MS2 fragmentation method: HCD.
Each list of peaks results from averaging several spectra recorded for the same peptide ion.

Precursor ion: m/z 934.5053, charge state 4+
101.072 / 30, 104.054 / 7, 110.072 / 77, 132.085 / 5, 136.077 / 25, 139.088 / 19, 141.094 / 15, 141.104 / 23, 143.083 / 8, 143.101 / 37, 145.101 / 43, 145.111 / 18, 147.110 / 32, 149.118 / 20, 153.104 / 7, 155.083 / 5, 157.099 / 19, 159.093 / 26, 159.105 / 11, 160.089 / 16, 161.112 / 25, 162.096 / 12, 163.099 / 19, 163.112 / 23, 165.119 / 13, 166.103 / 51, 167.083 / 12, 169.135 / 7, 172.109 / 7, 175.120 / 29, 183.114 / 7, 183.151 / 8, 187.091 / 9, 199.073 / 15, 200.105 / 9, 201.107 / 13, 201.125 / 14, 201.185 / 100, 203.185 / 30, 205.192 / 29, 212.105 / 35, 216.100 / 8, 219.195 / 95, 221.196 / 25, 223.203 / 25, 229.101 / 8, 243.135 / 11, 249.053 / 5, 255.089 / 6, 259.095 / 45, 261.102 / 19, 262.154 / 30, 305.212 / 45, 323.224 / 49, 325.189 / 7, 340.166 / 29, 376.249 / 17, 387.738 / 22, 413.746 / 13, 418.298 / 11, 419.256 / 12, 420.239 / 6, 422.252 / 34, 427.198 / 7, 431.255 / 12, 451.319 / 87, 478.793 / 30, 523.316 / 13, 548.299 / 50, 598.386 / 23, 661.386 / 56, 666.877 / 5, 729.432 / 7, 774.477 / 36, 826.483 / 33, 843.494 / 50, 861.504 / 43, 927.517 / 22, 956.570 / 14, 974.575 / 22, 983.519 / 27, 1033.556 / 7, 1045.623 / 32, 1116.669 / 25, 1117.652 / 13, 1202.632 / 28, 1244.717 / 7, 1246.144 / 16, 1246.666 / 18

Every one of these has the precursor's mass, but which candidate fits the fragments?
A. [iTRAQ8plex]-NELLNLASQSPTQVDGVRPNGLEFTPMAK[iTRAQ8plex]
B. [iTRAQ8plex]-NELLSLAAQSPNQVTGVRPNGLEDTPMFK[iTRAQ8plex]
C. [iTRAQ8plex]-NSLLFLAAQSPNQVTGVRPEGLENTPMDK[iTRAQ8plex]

The answer is B. Tally of matched b and y ions: 5 for A, 18 for B and 2 for C.

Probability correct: 99%
Fragment ions: y1 451.32, b3 661.39, b5-H2O 843.49, b2 548.30, whole tag 305.21, b5 861.50, b4 774.48, y4 826.48, b7 1045.62, immonium Q 101.07, int PNQ 340.17, y19(2+) 1202.63, y15(2+) 983.52, b8 1116.67, y2 598.39, b6 974.58, y5 927.52, y20(2+) iso1 1246.67, y20(2+) 1246.14, b6-H2O 956.57, y4(2+) 413.75, b1 419.26, b9 1244.72, immonium M 104.05, int QSPN 427.20, y3 729.43